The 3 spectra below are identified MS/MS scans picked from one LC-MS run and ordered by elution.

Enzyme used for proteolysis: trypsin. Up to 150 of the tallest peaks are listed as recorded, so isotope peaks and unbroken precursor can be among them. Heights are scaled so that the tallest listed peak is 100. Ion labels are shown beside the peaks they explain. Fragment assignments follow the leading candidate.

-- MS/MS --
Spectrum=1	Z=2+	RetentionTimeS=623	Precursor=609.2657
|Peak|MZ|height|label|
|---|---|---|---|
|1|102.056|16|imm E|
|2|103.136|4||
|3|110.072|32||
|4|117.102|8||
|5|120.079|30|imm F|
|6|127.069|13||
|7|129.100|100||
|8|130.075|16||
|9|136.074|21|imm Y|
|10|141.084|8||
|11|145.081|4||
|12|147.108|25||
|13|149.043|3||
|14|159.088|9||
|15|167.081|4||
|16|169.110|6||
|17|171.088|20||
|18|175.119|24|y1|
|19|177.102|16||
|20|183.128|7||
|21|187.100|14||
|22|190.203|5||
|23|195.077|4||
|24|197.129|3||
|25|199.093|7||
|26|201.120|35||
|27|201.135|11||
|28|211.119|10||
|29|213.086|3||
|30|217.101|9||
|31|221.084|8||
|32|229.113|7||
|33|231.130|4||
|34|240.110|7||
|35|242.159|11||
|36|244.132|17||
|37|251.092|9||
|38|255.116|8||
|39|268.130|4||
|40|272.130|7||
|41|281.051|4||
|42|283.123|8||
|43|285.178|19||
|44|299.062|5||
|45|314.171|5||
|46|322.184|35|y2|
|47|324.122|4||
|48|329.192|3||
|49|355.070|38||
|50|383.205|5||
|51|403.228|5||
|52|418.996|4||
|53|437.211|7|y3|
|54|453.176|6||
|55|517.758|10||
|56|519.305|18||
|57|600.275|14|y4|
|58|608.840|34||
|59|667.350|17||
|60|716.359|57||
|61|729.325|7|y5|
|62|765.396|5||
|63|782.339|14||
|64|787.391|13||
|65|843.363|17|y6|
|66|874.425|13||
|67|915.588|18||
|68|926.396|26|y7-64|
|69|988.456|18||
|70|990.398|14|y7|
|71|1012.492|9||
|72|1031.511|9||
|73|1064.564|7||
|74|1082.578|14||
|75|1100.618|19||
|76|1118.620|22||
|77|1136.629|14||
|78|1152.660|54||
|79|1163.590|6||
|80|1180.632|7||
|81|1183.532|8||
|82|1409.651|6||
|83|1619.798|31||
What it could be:
  VQM[+15.9949]NEYDFR (confidence 90%)

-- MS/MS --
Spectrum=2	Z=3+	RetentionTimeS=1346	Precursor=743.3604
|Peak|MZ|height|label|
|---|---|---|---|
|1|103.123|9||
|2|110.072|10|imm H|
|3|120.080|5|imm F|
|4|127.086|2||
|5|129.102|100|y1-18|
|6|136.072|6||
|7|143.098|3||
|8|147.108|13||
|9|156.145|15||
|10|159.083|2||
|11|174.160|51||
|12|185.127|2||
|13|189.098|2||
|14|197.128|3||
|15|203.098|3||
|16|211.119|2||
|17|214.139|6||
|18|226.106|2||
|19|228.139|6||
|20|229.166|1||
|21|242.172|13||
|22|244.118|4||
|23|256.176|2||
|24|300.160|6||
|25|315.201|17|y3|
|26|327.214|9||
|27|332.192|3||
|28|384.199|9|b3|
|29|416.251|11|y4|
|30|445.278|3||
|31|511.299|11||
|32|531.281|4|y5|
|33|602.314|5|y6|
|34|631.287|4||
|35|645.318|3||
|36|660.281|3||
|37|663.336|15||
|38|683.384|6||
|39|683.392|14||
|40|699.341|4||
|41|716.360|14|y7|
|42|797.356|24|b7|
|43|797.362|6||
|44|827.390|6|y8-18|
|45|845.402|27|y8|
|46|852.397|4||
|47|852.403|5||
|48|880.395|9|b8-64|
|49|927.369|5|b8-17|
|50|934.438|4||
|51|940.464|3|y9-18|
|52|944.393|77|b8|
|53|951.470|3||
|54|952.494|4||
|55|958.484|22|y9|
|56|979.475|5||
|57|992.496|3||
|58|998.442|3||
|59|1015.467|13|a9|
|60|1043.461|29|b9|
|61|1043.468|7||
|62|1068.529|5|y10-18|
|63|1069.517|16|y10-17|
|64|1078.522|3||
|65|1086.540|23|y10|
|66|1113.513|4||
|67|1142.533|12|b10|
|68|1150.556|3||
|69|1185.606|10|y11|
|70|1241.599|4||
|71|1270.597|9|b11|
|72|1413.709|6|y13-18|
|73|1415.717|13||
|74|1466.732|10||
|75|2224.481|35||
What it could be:
  VFHPSDNM[+15.9949]VVQIENADTPAK (confidence 99%)

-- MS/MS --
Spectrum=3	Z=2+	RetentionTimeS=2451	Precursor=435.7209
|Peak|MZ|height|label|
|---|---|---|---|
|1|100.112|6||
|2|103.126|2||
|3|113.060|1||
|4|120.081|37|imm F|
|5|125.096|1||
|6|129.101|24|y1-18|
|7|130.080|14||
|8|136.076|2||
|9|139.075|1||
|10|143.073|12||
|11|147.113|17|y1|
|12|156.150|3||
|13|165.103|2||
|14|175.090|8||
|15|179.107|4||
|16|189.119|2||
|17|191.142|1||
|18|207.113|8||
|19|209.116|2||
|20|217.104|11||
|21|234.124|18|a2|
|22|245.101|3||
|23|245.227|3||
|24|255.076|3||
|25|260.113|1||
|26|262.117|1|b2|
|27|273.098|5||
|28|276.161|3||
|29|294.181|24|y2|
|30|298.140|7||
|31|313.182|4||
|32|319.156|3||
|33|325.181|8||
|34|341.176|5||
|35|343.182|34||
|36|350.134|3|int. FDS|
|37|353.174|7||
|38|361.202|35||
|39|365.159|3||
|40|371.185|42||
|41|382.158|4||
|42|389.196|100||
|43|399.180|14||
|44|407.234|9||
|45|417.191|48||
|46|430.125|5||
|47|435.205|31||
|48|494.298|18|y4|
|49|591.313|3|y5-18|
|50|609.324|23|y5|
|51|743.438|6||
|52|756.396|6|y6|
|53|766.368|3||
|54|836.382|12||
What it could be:
  NFDSLFK (confidence 98%)